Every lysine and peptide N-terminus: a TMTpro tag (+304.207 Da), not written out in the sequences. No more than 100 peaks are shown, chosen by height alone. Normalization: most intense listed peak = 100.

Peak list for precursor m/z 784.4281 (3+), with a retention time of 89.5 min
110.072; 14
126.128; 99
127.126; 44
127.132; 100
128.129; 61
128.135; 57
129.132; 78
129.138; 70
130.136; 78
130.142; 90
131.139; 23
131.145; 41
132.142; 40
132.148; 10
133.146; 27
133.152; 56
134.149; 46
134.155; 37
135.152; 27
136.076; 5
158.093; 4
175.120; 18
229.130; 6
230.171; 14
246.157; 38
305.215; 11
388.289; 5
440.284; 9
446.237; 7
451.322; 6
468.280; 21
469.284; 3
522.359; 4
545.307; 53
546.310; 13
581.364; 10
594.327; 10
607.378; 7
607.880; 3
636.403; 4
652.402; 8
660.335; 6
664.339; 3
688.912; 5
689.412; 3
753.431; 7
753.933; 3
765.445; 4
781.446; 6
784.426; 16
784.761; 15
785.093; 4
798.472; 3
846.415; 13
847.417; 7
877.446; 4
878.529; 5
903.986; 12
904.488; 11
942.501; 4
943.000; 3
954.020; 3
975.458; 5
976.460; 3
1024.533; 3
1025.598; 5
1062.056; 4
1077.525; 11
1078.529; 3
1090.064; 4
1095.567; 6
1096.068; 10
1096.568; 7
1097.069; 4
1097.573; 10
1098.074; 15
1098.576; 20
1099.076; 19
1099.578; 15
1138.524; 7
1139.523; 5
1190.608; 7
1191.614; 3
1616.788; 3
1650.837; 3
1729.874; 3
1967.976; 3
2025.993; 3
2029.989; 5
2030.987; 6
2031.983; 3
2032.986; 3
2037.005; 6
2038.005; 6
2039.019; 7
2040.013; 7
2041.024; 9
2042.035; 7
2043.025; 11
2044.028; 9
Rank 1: YLAEKYEWDVAEAR
Confidence in the match: firm
PTMs: only the fixed ones
Molecular formula: C96[13C]14H165N21[15N]4O31
Theoretical neutral mass: 2350.2454 Da
Precursor error: +7.2 ppm
Bonds covered: 12 of 13
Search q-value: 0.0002
Protein match: Elongation factor 2 (Eef2, P58252)
Position in protein: 634-647
Taxon: Mus musculus
Precursor neutral mass: 2350.262 Da
Order not fixed by the main ion series: A11-E12
Matched peaks:
ion	m/z
y1	175.120
y2	246.157
y4	446.237
y5	545.307
y6	660.335
y7	846.415
y8	975.458
y9	1138.524
y13(2+)	942.501
b1	468.280
b2	581.364
b3	652.402
b4	781.446
b5(2+)	607.378
b6(2+)	688.912
b7(2+)	753.431
b9(2+)	903.986
y1-17	158.093
y2-17	229.130
y12-17(2+)	877.446
a1	440.284
p(3+)	784.426
imm. Y	136.076
tag ion	305.215
tag reporter	126.128
tag reporter	127.126
tag reporter	127.132
tag reporter	128.129
tag reporter	128.135
tag reporter	129.132
tag reporter	129.138
tag reporter	130.136
tag reporter	130.142
tag reporter	131.139
tag reporter	131.145
tag reporter	132.142
tag reporter	132.148
tag reporter	133.146
tag reporter	133.152
tag reporter	134.149
tag reporter	134.155
tag reporter	135.152
b1 13C	469.284
y5 13C	546.310
b5(2+) 13C	607.880
b6(2+) 13C	689.412
b7(2+) 13C	753.933
p(3+) 13C	784.761
p(3+) 13C2	785.093
y7 13C	847.417
b9(2+) 13C	904.488
y13(2+) 13C	943.000
y8 13C	976.460
y9 13C	1139.523

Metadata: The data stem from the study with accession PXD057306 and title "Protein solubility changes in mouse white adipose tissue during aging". The biological source of the sample is Mus musculus. The study examines how protein solubility (the insoluble proteome) changes in mouse white adipose tissue with aging. Soluble and insoluble tissue fractions were labeled with 18-plex TMT, pooled into one mix, and analyzed as a series of basic pH reverse phase fractions. Sample details: run type: fraction series; material: white adipose tissue; fraction: basic pH reverse phase fraction 34. Proteins were cut into peptides with trypsin. Data were collected with HCD fragmentation on Q Exactive HF.